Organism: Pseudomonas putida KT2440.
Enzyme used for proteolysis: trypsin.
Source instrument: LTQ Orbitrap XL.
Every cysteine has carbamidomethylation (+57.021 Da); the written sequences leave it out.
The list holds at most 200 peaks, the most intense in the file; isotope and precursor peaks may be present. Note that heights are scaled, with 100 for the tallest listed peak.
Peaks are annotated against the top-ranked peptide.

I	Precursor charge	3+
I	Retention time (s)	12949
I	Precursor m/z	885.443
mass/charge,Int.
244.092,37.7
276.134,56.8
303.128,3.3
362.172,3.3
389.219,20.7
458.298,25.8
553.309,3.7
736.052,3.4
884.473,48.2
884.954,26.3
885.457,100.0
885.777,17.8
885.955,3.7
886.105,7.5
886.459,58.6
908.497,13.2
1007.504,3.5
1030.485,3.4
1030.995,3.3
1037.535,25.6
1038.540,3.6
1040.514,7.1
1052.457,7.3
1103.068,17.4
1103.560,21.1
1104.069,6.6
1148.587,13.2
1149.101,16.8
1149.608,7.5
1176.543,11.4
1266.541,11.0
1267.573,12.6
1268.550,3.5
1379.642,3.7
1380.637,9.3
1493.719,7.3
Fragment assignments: 276.134 is internal GAF; 303.128 is b(4); 389.219 is y(6)-NH3²⁺; 553.309 is y(4); 908.497 is y(7); 1037.535 is y(8); 1038.540 is y(8) M+1; 1103.068 is y(18)²⁺; 1176.543 is b(11)
Interpretation: SSGAFPHIESYITNIENQISYKR - probable, 90%
Modified residues: none
Molecular formula: C118H180N32O38
Explained intensity: 25%
Backbone bonds with an ion: 6 of 22
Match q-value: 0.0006
Protein: Glutathione S-transferase family protein (PP_2474, Q88K19)
Organism: Pseudomonas putida
Observed mass: 2653.307 Da